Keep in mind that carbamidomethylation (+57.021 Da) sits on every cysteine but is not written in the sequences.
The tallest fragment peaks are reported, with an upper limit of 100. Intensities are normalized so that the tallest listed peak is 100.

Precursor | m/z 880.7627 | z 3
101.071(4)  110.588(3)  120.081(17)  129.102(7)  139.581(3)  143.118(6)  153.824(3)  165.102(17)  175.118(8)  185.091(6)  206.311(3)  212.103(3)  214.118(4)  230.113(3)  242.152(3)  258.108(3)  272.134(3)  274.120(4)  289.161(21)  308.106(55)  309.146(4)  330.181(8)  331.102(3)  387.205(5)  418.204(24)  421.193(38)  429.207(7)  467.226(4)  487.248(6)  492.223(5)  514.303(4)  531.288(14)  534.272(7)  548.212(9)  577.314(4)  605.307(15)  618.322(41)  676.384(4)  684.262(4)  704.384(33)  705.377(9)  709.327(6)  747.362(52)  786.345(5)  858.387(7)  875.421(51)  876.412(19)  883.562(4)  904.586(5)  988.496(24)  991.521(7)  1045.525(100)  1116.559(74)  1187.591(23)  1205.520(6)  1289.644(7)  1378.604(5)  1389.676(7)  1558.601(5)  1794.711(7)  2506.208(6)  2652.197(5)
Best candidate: FCILAVNM(+15.99)SAQTTAAGLQESIENR
Reliability: 99%
Other candidates: none close
Modifications: oxidation on M8 | Calculated mass: 2639.2683 Da | Mass error: -0.8 ppm | Bond coverage: 17 of 23 | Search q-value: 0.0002 | Precursor neutral mass: 2639.266 Da | Residues whose order the peaks leave open: F1-C2, N7-Q11
Annotation: 101.071 is imm Q | 120.081 is imm F | 175.118 is y1 | 212.103 is QT-H2O internal | 214.118 is VN internal | 230.113 is QT internal | 242.152 is LQ internal | 258.108 is QE internal | 272.134 is y2-NH3 | 274.120 is CI internal | 289.161 is y2 | 308.106 is b2 | 387.205 is CIL internal | 418.204 is y3 | 421.193 is b3 | 429.207 is y7-H2O^2 | 531.288 is y4 | 534.272 is b4 | 577.314 is a5 | 605.307 is b5 | 618.322 is y5 | 676.384 is a6 | 704.384 is b6 | 747.362 is y6 | 858.387 is y7-NH3 | 875.421 is y7 | 988.496 is y8 | 1045.525 is y9 | 1116.559 is y10 | 1187.591 is y11 | 1389.676 is y13

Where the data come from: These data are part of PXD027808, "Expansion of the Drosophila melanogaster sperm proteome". organism=Drosophila melanogaster. Sample conditions: strain: w1118; material: sperm from seminal vesicles; time: 7 days old; medium: cornmeal medium. Proteolytic enzyme: trypsin. The instrument was Q Exactive.